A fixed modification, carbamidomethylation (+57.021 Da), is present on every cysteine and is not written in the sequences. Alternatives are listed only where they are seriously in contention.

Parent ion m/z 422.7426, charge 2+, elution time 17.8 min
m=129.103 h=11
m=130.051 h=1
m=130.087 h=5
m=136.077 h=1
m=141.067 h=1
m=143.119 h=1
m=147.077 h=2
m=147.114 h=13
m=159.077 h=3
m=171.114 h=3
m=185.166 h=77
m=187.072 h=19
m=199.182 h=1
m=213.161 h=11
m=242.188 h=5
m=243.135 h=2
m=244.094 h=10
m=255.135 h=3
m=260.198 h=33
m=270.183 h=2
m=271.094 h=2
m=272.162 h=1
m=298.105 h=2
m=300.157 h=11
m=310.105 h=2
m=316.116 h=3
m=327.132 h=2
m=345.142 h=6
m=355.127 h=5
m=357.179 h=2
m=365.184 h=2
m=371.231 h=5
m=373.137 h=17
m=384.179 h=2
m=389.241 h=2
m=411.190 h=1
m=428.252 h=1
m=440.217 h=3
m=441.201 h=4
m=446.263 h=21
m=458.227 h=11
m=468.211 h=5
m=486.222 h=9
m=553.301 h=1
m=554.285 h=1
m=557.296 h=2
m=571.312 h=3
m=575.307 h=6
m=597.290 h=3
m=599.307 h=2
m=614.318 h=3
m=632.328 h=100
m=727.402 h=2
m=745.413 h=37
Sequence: VLGEGELK
Est. probability: 0.99
Mods: none; Elemental formula: C37H65N9O13; Calculated monoisotopic mass: 843.4702 Da; Mass error: +0.5 ppm; Matched intensity: 85%; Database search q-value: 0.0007; Species: Kuenenia stuttgartiensis; Neutral mass: 843.471 Da; Stretches of unproven order: none
Explained peaks: [(147.11, "y1"), (260.20, "y2"), (389.24, "y3"), (446.26, "y4"), (575.31, "y5"), (632.33, "y6"), (745.41, "y7"), (213.16, "b2"), (270.18, "b3"), (129.10, "y1-H2O"), (130.09, "y1-NH3"), (371.23, "y3-H2O"), (428.25, "y4-H2O"), (557.30, "y5-H2O"), (614.32, "y6-H2O"), (727.40, "y7-H2O"), (185.17, "a2"), (242.19, "a3"), (143.12, "internal LG-CO"), (159.08, "internal GE-CO"), (171.11, "internal LG"), (187.07, "internal GE"), (243.14, "internal EL"), (244.09, "internal GEG"), (298.11, "internal EGE-H2O"), (300.16, "internal LGE"), (316.12, "internal EGE"), (357.18, "internal LGEG"), (373.14, "internal GEGE")]

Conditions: The sample was obtained from Candidatus Kuenenia stuttgartensis. Conditions of this sample: run type: fraction series; strain: CSTR1; material: cell extract; extract: size exclusion fraction F4 (0.5 mL); fraction: F4. The protease here was trypsin. Instrument: Orbitrap Fusion, HCD.